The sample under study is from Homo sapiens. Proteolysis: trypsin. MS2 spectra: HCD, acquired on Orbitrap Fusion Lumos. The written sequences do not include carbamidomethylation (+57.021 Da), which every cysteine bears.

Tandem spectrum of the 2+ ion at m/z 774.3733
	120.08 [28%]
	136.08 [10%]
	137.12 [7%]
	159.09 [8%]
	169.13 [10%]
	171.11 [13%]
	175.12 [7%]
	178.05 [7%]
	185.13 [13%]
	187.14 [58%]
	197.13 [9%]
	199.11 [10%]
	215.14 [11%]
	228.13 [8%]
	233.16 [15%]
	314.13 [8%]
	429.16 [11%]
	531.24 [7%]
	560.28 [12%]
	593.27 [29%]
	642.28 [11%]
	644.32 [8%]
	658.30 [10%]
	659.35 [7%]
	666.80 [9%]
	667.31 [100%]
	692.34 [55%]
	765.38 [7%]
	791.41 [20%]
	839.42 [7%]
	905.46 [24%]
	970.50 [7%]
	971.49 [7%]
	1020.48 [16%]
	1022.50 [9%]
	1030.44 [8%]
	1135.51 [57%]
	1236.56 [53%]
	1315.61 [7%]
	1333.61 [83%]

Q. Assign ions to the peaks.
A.
y1 +R[Label:13C(6)15N(4)]	185.13
y4 +CFT	593.27
y5 +V	692.34
y6 +V	791.41
y7 +N	905.46
y8 +D	1020.48
y9 +D	1135.51
y10 +T	1236.56
y11 +P	1333.61
y11²⁺	667.31
b2 +TI	215.14
y11-H2O	1315.61
y11-H2O²⁺	658.30
b2-H2O	197.13
a2	187.14
int PT-CO	171.11
int PT	199.11
int PTD	314.13
int PTDD	429.16
int PTDDNV	642.28
F immonium	120.08

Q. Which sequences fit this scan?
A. TIPTDDNVVCFTR[Label:13C(6)15N(4)] (very high, 99%)

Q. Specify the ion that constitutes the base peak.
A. The peak at m/z 667.31 comes from y11²⁺, that is, the last 11 residues (PTDDNVVCFTR), charge 2+.

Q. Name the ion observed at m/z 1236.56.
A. The peak at m/z 1236.56 is y10: the last 10 residues (TDDNVVCFTR), charge 1+.